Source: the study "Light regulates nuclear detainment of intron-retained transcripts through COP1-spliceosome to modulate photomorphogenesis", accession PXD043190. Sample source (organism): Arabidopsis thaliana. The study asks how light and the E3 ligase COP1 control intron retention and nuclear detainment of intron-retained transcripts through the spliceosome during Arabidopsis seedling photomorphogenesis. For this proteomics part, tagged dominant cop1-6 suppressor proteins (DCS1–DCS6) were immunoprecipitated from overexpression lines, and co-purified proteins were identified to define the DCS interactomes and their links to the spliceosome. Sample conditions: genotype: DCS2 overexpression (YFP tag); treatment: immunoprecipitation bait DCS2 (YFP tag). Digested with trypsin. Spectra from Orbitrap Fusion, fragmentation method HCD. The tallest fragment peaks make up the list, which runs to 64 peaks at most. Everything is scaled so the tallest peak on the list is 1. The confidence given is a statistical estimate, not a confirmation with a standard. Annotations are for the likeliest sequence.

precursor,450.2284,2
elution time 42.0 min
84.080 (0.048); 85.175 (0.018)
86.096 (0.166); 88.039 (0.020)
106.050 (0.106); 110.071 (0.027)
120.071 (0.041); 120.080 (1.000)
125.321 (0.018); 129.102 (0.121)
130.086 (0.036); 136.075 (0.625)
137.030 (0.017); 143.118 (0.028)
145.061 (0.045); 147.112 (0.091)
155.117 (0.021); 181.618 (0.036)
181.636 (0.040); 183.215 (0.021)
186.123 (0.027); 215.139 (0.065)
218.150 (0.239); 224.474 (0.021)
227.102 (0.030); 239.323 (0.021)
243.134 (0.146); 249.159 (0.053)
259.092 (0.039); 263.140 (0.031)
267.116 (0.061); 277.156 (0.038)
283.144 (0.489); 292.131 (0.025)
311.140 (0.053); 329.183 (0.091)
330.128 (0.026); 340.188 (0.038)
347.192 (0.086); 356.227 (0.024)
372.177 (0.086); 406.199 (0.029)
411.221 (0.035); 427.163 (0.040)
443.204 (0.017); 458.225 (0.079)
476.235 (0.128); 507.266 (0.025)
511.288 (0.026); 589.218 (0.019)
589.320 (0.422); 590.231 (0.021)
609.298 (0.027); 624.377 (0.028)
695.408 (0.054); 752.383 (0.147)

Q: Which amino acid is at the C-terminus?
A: Lysine, written K.

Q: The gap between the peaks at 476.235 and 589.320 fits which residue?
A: The gap is 113.085, which matches leucine or isoleucine (L/I), residue mass 113.084.

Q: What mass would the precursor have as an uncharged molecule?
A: 898.442 Da = 2 × (m/z − 1.00728).

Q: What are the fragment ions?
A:
- y1 +K, 147.112
- y2 +A, 218.150
- y3 +E, 347.192
- y4 +E, 476.235
- y5 +L, 589.320
- y6 +Y, 752.383
- b2 +FY, 311.140
- y1-H2O, 129.102
- y1-NH3, 130.086
- y3-H2O, 329.183
- y4-H2O, 458.225
- a2, 283.144
- LE-CO internal, 215.139
- LE internal, 243.134
- YL-CO internal, 249.159
- EE internal, 259.092
- YL internal, 277.156
- EEA internal, 330.128
- LEE internal, 372.177
- YLE internal, 406.199
- immonium K-NH3, 84.080
- immonium L/I, 86.096
- immonium F, 120.080
- immonium Y, 136.075

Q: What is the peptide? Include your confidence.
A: FYLEEAK
Match confidence: secure
Competing matches: none

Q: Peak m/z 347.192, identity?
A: The signal at m/z 347.192 is annotated y3: the last 3 residues (EAK), charge 1+.

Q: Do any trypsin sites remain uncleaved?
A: None present.

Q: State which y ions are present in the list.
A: y1, y2, y3, y4, y5 and y6.